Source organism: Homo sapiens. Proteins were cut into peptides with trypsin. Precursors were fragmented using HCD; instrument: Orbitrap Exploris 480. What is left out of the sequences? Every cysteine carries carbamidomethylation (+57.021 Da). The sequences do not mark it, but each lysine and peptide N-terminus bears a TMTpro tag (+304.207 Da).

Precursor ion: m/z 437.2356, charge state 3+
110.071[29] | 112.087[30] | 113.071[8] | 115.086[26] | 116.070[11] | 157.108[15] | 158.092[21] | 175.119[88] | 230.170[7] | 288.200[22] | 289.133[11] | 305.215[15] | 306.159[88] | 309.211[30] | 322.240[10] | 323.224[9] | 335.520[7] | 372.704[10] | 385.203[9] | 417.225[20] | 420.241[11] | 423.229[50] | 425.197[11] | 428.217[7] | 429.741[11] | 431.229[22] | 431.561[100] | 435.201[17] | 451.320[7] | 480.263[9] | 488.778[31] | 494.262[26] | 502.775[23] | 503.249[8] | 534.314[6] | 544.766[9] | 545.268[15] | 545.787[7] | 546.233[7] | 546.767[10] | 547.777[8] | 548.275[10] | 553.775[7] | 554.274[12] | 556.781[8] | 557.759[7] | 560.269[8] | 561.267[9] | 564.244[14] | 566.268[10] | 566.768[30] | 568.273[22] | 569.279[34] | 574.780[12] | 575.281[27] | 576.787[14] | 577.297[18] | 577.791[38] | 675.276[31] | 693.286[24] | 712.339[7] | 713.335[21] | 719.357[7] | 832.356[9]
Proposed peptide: RREEEMR (confidence 99%)
Backbone bonds with an ion: 6 of 6
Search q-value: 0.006
Protein's organism: Homo sapiens
Neutral mass: 1308.685 Da
Residues the ladder does not order: none
Fragment assignments: immonium R-NH3 at 112.087; y1-H2O at 157.108; y1-NH3 at 158.092; y1 at 175.119; y2-NH3 at 289.133; tag ion at 305.215; y2 at 306.159; b2^2 at 309.211; y6^2 at 425.197; b4-NH3^2 at 429.741; precursor-H2O^3 at 431.229; precursor-NH3^3 at 431.561; y3 at 435.201; b5-NH3^2 at 494.262; b5^2 at 502.775; y4-H2O at 546.233; y4 at 564.244; y5-H2O at 675.276; y5 at 693.286; y6-NH3 at 832.356